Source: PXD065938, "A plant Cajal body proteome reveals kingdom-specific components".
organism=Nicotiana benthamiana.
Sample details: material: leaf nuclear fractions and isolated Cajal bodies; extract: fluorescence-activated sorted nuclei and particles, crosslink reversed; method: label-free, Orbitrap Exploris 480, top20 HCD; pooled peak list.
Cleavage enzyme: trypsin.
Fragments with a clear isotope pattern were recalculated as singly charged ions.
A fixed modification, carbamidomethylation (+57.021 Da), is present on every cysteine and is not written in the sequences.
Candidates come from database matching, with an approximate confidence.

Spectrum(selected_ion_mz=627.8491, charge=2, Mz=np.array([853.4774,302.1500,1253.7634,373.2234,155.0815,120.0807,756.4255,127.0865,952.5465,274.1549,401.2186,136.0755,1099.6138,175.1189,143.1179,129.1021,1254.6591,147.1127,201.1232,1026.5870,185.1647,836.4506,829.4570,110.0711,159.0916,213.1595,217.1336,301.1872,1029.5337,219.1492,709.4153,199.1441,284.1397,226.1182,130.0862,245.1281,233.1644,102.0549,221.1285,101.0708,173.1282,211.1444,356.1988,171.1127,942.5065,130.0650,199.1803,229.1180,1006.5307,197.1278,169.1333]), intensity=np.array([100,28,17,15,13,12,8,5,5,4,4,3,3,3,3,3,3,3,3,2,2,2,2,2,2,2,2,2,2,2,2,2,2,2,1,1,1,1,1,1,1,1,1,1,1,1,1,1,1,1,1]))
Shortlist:
1) GPFVPPEELLR isolated at M+1	0.85
2) something else	0.15
Modified residues: none; Elemental formula: C59H92N14O16; Theoretical neutral mass: 1252.6816 Da; Share of listed intensity explained: 74%; Bond coverage: 5 of 10
Peak identities: y_7 at 853.4774; b_3 at 302.1500; a_4 at 373.2234; b_2 at 155.0815; immonium F at 120.0807; y_6 at 756.4255; a_2 at 127.0865; y_8 at 952.5465; a_3 at 274.1549; b_4 at 401.2186; y_9 at 1099.6138; y_1 at 175.1189; y_7-NH3 at 836.4506; int. PF-CO at 217.1336; b_3-H2O at 284.1397; int. PF at 245.1281; immonium E at 102.0549; int. VP at 197.1278; int. VP-CO at 169.1333